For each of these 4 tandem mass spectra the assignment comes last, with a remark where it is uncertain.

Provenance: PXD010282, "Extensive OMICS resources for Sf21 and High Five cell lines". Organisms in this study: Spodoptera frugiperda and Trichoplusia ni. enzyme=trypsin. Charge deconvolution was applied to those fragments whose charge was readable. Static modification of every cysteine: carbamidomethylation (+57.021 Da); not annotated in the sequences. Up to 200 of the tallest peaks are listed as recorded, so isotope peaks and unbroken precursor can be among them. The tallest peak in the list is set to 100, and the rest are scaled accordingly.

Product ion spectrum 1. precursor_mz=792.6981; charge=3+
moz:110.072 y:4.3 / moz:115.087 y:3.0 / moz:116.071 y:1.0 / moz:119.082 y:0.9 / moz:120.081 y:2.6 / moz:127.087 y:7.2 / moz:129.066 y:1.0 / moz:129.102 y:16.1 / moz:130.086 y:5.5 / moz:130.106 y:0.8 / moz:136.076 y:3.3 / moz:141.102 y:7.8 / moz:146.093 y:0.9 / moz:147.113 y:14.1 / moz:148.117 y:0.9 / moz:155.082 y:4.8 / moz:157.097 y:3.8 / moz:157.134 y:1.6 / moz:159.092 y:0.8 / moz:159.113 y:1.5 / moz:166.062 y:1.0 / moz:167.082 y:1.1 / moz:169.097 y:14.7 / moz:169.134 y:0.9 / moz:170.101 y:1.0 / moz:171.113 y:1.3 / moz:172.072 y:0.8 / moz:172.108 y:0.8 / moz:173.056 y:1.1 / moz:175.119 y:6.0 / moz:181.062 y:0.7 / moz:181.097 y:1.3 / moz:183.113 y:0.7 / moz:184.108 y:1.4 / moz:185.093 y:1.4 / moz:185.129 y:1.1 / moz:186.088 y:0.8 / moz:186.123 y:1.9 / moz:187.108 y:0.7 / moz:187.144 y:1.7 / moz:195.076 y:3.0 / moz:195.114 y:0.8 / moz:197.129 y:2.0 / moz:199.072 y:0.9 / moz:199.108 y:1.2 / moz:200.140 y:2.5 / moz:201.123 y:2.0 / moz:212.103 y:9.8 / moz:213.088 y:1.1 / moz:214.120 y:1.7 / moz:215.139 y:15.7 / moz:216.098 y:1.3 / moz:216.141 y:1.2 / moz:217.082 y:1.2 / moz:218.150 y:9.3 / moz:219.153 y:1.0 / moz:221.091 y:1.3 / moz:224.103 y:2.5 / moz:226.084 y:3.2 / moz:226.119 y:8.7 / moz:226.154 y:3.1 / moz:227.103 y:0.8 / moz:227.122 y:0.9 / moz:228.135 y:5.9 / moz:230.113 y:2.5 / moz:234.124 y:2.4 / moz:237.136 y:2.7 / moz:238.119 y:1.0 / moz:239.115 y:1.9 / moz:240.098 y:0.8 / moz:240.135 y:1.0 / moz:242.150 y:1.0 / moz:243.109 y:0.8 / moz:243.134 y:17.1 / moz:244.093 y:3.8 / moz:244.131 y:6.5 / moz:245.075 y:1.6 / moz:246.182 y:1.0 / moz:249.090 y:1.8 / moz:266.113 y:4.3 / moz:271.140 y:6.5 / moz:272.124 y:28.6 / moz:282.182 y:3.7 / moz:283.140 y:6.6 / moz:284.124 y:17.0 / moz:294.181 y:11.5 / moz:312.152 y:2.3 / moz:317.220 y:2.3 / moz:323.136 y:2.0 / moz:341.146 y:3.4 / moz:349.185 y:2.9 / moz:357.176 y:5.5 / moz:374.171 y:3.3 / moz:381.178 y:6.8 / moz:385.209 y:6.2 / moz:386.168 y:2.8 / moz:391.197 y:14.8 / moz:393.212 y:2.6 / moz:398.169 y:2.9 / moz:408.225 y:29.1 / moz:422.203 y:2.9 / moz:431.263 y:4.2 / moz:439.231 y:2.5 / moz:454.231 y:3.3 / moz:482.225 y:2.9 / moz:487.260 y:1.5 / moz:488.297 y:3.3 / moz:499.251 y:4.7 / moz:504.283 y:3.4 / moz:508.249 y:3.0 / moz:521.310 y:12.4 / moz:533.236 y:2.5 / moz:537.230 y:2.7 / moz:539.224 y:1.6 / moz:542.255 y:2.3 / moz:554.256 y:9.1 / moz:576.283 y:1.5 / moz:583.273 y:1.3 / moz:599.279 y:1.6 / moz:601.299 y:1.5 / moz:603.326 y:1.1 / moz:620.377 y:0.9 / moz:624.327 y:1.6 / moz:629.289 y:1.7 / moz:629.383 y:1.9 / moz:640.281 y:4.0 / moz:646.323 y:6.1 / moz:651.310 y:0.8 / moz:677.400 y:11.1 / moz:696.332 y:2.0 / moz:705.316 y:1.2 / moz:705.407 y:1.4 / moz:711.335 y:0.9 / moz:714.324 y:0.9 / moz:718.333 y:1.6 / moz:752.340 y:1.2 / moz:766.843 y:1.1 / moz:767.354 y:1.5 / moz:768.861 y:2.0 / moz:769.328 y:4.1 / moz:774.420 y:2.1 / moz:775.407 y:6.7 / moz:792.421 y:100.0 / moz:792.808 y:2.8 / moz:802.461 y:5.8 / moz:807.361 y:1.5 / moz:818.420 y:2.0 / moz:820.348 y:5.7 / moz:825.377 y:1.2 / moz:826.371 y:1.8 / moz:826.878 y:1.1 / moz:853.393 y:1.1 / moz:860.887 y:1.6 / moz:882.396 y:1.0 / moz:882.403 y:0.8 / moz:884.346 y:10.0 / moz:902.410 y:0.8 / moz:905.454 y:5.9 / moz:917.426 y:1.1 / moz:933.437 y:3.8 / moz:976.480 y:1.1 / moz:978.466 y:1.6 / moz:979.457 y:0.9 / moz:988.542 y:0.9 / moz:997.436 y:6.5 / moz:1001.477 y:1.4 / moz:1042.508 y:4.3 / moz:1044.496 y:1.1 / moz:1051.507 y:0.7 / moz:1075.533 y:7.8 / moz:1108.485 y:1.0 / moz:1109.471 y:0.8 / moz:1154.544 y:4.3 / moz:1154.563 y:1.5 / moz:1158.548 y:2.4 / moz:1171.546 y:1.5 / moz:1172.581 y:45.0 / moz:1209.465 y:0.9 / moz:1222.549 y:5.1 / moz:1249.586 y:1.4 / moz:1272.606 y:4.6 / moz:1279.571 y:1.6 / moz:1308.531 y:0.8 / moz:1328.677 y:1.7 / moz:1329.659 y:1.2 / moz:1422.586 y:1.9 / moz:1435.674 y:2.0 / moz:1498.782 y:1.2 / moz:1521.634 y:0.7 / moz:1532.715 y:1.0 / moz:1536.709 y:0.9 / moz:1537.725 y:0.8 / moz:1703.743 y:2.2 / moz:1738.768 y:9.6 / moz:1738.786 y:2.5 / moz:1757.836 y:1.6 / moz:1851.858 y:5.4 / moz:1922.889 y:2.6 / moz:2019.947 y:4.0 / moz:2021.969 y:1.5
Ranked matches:
* VGNPADPTTQNGPQIDETM(ox)MNK selected as M+2 50%
* VGNPADPTTQNGPQIDETMM(ox)NK selected as M+2 35%
The fragments leave the site open.
Assignments under the best match: 129.102 = a2, 147.113 = y1, 884.346 = y7, 554.256 = b6, 271.140 = b3, 997.436 = y8, 244.131 = y2-NH3, 820.348 = y7-CH4SO, 130.086 = y1-NH3, 1222.549 = y10, 769.328 = y6, 640.281 = y5, 157.097 = b2, 933.437 = y8-CH4SO, 422.203 = b5-NH3, 537.230 = b6-NH3, 439.231 = b5, 1158.548 = y10-CH4SO, 1279.571 = y11, 576.283 = y5-CH4SO, 1249.586 = b13, 752.340 = y13-H2O^2+, 148.117 = y1 M+1, 130.106 = a2 M+1, 651.310 = b7

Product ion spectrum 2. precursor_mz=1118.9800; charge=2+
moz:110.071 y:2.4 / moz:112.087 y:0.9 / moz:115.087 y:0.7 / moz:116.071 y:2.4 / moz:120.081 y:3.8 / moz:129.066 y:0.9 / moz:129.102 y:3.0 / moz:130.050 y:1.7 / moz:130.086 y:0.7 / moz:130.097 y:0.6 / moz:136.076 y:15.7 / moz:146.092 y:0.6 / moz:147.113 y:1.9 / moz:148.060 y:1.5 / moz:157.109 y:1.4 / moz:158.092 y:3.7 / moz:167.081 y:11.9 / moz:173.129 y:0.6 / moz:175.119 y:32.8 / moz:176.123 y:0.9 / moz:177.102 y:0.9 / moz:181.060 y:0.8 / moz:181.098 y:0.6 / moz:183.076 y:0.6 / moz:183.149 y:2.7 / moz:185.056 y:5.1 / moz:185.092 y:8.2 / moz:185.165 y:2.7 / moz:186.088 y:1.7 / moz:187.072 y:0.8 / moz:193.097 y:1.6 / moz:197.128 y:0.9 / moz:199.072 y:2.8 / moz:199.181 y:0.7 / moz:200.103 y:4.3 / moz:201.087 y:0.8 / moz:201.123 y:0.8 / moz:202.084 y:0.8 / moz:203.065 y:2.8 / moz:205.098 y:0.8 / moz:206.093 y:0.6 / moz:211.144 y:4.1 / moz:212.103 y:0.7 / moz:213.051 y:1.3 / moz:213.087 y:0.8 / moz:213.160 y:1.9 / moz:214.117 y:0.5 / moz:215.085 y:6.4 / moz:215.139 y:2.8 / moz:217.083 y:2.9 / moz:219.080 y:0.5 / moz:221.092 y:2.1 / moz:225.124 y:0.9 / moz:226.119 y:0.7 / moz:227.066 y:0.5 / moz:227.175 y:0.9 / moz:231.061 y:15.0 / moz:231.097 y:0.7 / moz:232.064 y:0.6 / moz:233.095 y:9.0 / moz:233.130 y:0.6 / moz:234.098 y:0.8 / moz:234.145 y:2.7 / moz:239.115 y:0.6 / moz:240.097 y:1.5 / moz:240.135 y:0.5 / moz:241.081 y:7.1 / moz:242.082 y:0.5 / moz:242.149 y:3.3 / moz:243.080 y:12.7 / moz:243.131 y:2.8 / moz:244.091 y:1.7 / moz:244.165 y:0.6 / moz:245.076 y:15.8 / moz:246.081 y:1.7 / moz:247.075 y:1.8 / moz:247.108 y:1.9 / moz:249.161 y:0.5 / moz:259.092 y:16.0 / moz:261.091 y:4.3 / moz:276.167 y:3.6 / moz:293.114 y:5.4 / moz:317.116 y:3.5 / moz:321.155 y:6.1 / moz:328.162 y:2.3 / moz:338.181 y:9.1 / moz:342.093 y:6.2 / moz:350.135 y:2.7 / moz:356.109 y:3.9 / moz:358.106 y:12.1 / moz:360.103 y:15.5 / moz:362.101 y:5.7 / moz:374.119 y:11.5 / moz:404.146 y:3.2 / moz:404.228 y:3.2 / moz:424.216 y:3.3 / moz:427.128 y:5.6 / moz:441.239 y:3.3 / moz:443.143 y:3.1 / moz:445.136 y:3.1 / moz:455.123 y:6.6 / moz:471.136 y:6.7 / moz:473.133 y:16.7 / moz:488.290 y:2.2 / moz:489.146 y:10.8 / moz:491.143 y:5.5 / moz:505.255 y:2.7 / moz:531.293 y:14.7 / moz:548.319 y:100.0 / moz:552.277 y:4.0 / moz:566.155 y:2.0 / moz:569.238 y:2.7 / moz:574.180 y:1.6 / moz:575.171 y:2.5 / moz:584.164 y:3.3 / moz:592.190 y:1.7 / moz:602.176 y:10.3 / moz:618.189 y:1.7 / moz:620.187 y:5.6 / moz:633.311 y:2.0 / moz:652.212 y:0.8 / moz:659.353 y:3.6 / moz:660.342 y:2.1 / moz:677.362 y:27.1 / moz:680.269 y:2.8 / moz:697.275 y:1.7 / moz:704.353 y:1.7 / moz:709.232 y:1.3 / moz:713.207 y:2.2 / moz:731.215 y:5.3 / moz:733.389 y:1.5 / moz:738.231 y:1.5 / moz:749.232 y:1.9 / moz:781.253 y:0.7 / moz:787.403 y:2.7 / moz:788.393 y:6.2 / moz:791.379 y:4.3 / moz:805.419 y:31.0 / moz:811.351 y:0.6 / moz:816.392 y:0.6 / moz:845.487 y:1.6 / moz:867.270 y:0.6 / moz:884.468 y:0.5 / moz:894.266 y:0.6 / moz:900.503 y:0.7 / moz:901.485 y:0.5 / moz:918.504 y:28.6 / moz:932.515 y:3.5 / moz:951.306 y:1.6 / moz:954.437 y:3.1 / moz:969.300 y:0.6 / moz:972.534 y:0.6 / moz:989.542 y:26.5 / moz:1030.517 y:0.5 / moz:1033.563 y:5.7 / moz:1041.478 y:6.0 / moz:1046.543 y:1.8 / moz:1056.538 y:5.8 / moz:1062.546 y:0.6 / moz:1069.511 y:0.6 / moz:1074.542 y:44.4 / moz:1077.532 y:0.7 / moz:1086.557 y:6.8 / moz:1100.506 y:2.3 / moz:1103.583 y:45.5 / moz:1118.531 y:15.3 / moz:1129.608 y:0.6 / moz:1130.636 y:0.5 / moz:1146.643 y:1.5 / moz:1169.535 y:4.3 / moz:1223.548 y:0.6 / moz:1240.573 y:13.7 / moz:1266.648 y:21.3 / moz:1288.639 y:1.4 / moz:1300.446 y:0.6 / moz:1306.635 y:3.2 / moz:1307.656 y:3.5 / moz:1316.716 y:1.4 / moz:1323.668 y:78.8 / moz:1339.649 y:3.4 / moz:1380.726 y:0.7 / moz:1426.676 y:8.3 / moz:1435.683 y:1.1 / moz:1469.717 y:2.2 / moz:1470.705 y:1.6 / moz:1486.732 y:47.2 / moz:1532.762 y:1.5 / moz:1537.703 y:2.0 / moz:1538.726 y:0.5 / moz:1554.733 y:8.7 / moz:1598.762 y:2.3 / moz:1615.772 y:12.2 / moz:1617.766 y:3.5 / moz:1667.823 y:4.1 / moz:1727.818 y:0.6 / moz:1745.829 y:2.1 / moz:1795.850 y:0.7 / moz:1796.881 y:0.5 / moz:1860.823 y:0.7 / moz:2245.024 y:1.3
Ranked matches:
* EMDDEEYGYNALQEPLYR selected as M+2 99%
Modifications: none; Stretches of unproven order: E1-M2, P15-L16
Assignments: 548.319 = y4, 1323.668 = y11, 1486.732 = y12, 1103.583 = y9, 175.119 = y1, 805.419 = y6, 918.504 = y7, 677.362 = y5, 989.542 = y8, 1266.648 = y10, 473.133 = b4-H2O, 259.092 = int(EE), 245.076 = int(DE), 136.076 = imm. Y, 360.103 = int(DDE), 231.061 = int(DD), 531.293 = y4-NH3, 243.080 = b2-H2O, 1615.772 = y13, 358.106 = b3-H2O, 374.119 = int(DEE), 489.146 = int(DDEE), 602.176 = b5-H2O, 338.181 = y2, 233.095 = a2, 241.081 = int(EE-H2O), 1086.557 = y9-NH3, 788.393 = y6-NH3, 342.093 = int(DDE-H2O), 321.155 = y2-NH3, 362.101 = int(MDD), 620.187 = b5, 491.143 = b4, 293.114 = int(EY), 731.215 = b6-H2O, 261.091 = b2, 211.144 = int(PL), 356.109 = int(DEE-H2O), 158.092 = y1-NH3, 659.353 = y5-H2O, 242.149 = int(LQ), 1306.635 = y11-NH3, 217.083 = int(DE-CO), 203.065 = int(DD-CO), 787.403 = y6-H2O, 350.135 = int(EYG), 183.149 = int(PL-CO), 1598.762 = y13-NH3, 1469.717 = y12-NH3, 221.092 = int(YG), 749.232 = b6, 247.075 = int(MD), 592.190 = a5, 246.081 = int(DE) M+1, 186.088 = int(NA), 193.097 = int(YG-CO), 951.306 = b8-H2O, 157.109 = y1-H2O, 176.123 = y1 M+1, 112.087 = imm. R-NH3, 234.098 = a2 M+1, 231.097 = int(EE-CO), 232.064 = int(DD) M+1, 219.080 = int(MD-CO), 901.485 = y7-NH3, 242.082 = int(EE-H2O) M+1, 227.066 = int(DE-H2O)

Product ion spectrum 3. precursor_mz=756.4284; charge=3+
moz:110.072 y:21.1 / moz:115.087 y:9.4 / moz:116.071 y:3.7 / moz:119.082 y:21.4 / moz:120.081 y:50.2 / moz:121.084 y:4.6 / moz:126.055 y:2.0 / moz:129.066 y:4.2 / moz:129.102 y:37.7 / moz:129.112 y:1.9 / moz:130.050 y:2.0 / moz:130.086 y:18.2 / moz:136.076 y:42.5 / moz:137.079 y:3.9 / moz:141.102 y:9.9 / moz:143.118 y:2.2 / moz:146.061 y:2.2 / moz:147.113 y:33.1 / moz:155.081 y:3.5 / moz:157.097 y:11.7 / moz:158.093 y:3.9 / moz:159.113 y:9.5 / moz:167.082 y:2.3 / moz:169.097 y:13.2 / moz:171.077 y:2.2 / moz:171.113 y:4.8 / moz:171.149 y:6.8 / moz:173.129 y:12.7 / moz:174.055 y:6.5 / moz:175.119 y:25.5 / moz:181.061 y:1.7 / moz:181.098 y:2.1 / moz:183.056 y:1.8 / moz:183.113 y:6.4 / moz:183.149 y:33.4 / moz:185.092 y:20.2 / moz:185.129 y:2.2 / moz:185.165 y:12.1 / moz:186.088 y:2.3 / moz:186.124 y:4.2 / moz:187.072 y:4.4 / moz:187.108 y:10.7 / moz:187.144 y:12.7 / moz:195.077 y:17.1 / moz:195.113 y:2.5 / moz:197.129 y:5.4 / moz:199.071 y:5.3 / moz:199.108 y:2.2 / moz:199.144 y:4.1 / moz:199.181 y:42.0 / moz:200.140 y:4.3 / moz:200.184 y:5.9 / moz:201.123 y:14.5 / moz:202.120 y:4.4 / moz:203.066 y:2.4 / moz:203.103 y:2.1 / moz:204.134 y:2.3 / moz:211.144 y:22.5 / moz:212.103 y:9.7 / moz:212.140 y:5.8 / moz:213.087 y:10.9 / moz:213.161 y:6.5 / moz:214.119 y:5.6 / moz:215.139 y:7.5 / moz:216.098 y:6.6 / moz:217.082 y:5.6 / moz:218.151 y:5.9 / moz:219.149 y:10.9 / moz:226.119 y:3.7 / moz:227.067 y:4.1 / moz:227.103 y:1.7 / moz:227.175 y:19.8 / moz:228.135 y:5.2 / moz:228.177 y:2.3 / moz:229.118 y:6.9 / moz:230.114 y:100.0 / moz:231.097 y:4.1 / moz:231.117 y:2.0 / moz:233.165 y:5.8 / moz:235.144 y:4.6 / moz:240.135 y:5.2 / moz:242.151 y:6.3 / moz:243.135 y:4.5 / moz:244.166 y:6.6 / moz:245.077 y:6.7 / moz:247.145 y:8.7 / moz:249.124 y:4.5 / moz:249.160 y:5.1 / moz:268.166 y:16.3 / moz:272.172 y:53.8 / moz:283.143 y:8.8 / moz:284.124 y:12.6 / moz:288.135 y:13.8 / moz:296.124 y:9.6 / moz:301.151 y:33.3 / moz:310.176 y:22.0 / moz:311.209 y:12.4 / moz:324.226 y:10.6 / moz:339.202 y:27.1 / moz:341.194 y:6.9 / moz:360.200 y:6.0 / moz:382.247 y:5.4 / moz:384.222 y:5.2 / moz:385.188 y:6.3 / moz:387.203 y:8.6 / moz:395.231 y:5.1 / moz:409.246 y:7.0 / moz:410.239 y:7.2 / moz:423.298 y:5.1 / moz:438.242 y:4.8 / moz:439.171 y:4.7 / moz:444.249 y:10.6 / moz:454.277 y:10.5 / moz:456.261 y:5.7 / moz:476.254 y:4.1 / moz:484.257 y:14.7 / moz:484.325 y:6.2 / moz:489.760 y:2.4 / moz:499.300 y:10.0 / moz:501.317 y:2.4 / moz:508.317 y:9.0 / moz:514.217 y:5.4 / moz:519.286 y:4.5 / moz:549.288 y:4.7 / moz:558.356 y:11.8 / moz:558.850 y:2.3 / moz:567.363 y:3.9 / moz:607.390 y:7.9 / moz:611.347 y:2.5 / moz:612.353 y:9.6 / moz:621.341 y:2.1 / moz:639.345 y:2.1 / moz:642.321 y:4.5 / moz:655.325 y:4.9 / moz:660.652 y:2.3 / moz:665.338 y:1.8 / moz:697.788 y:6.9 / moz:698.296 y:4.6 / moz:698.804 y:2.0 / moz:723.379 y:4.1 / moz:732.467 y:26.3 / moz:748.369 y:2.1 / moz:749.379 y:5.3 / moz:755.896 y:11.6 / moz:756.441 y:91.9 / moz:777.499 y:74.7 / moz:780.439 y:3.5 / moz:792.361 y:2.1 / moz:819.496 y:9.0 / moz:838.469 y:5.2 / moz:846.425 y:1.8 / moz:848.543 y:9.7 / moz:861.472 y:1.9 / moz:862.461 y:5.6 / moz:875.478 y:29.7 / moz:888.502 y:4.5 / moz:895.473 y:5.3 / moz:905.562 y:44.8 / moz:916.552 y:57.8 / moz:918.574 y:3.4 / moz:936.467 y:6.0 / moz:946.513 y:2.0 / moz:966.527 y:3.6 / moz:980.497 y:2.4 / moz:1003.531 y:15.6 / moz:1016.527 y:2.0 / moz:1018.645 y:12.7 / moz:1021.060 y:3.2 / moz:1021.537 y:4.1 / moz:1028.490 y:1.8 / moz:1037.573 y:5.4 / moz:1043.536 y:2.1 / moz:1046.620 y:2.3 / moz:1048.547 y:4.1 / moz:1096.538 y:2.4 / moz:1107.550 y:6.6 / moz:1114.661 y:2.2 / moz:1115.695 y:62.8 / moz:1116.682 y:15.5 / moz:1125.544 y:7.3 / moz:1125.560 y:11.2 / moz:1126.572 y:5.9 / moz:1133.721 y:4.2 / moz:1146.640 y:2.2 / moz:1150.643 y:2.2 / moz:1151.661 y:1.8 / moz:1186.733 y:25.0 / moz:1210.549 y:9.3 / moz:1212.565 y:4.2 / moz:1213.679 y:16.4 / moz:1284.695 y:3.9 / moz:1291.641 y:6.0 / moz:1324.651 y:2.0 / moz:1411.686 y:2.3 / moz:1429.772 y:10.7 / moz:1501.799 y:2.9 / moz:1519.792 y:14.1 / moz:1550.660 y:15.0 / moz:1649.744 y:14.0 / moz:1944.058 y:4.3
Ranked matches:
* LLPPW(kyn)VKPADTEPSPLLVYK 35%
Assignments: 916.552 = y8, 136.076 = imm. Y, 199.181 = a2, 129.102 = y1-H2O, 147.113 = y1, 732.467 = y6, 310.176 = y2, 227.175 = b2, 130.086 = y1-NH3, 1429.772 = y13, 324.226 = b3, 819.496 = y7, 409.246 = y3, 200.184 = a2 M+1, 1944.058 = y17, 137.079 = imm. Y M+1, 1021.060 = y18^2+, 611.347 = b5, 228.177 = b2 M+1, 1146.640 = y10

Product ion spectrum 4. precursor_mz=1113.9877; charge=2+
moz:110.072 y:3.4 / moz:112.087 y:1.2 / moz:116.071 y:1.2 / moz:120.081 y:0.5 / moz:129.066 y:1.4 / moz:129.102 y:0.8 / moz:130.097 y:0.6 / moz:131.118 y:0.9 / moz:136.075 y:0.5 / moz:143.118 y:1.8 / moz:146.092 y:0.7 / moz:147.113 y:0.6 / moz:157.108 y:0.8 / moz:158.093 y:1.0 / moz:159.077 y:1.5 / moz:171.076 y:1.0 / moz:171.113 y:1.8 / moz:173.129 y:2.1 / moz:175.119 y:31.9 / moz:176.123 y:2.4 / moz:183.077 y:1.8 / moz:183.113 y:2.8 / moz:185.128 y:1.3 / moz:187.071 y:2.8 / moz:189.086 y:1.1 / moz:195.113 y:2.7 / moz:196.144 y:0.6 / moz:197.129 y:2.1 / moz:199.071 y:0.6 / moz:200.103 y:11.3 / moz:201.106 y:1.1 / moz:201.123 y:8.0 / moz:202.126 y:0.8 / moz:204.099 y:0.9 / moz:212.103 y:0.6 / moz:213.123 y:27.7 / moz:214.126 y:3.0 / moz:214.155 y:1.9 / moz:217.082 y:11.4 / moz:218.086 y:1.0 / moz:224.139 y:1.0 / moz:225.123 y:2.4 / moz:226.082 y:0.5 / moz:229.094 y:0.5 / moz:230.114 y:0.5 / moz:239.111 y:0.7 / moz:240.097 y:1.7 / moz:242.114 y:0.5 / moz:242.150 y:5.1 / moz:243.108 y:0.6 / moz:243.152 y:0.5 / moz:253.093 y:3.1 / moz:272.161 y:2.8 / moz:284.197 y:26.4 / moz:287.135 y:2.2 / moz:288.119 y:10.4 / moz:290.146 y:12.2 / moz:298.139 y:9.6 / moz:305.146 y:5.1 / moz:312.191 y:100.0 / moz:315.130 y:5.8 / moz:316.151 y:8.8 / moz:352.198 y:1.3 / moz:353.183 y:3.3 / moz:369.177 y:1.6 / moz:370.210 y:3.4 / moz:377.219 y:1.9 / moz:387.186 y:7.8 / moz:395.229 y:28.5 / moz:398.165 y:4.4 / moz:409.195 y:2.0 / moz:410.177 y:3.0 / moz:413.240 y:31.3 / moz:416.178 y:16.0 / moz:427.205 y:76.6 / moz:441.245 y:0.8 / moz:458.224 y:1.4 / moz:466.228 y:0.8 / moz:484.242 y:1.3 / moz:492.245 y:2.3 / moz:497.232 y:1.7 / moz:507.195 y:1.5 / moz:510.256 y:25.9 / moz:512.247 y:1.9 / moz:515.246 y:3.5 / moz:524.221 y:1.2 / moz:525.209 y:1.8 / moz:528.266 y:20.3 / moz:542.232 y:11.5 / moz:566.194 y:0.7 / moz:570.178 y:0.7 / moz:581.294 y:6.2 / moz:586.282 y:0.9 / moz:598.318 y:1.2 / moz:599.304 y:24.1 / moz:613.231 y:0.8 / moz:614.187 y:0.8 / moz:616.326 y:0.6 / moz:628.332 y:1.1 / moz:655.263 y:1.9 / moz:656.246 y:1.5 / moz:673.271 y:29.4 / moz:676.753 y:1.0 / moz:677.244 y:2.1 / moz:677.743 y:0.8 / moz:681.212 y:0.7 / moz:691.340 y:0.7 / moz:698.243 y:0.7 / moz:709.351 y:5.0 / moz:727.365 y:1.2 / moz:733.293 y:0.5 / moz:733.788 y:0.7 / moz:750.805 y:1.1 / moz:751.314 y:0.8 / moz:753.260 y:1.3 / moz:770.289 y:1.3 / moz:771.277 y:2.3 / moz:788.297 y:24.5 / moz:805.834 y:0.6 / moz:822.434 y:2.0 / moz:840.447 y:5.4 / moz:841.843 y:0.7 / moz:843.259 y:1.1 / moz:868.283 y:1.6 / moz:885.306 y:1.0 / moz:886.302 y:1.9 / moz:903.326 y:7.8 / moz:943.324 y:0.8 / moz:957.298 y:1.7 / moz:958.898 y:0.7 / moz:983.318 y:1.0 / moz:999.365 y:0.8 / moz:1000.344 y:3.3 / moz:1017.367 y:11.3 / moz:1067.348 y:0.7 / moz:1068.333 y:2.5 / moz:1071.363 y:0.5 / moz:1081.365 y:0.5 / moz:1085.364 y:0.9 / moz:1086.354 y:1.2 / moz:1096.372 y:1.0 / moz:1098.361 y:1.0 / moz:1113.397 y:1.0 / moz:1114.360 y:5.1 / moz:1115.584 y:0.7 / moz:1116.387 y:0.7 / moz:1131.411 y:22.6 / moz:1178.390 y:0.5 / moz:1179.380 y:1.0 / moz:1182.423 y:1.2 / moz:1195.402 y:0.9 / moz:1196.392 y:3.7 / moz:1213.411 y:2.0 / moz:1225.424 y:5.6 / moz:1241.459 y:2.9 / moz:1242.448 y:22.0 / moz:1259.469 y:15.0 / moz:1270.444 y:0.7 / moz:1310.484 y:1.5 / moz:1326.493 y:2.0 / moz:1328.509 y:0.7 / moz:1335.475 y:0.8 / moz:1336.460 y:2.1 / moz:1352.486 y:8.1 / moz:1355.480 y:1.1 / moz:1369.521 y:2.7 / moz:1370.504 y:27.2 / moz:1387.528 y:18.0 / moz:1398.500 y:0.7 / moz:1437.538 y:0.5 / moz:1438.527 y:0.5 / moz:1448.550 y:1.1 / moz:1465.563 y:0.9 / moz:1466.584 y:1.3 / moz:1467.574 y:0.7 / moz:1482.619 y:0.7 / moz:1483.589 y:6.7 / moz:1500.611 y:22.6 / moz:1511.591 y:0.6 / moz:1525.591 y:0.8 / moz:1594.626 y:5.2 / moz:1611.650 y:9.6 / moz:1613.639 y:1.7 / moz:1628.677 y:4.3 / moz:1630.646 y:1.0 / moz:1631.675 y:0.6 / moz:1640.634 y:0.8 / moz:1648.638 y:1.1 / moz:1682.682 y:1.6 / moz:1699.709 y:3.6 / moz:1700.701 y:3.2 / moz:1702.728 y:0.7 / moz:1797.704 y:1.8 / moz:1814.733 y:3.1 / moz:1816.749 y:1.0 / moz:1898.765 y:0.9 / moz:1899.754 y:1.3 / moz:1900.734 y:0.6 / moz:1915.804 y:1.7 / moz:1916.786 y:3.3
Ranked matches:
* (fo)-IAVTDAQLQQNNDDMDHDR 90%
Modifications: formylation on the N-terminus; Stretches of unproven order: I1-A2
Assignments: 312.191 = b3, 427.205 = y3, 175.119 = y1, 413.240 = b4, 673.271 = y5, 395.229 = b4-H2O, 213.123 = b2, 1370.504 = y11-NH3, 284.197 = a3, 510.256 = b5-H2O, 788.297 = y6, 599.304 = b6, 1500.611 = y12, 1131.411 = y9, 1242.448 = y10-NH3, 528.266 = b5, 1387.528 = y11, 416.178 = int(TDAQ), 1259.469 = y10, 290.146 = y2, 542.232 = y4, 217.082 = int(TD), 200.103 = int(AQ), 1017.367 = y8, 288.119 = int(TDA), 1611.650 = y13-NH3, 298.139 = int(VTD-H2O), 316.151 = int(VTD), 201.123 = int(VT), 903.326 = y7, 387.186 = int(AVTD), 1483.589 = y12-NH3, 581.294 = b6-H2O, 315.130 = int(DAQ), 840.447 = b8, 242.150 = int(QL), 709.351 = b7-H2O, 1628.677 = y13, 1699.709 = y14, 110.072 = imm. H, 370.210 = int(QLQ), 1000.344 = y8-NH3, 1700.701 = y14 M+1, 1814.733 = y15, 253.093 = int(DH), 214.126 = b2 M+1, 410.177 = y3-NH3, 1241.459 = y10-H2O, 183.113 = int(VT-H2O), 187.071 = int(DA), 272.161 = int(AVT), 195.113 = b2-H2O, 1369.521 = y11-H2O, 176.123 = y1 M+1, 771.277 = y6-NH3, 173.129 = int(VT-CO), 409.195 = y3-H2O, 822.434 = b8-H2O, 886.302 = y7-NH3, 655.263 = y5-H2O, 214.155 = int(QL-CO), 143.118 = int(AV-CO), 1797.704 = y15-NH3, 525.209 = y4-NH3, 171.113 = int(AV), 1682.682 = y14-NH3, 159.077 = int(DA-CO), 656.246 = y5-NH3, 770.289 = y6-H2O, 1899.754 = y16-NH3 M+1, 185.128 = a2, 727.365 = b7, 524.221 = y4-H2O, 112.087 = imm. R-NH3, 189.086 = int(TD-CO), 750.805 = y12^2+, 201.106 = int(AQ) M+1, 158.093 = y1-NH3, 218.086 = int(TD) M+1, 1898.765 = y16-NH3, 441.245 = int(AQLQ), 202.126 = int(VT) M+1, 999.365 = y8-H2O, 157.108 = y1-H2O, 841.843 = y14-NH3^2+, 805.834 = y13-H2O^2+, 199.071 = int(TD-H2O), 243.108 = int(QN), 229.094 = int(NN), 243.152 = int(QL) M+1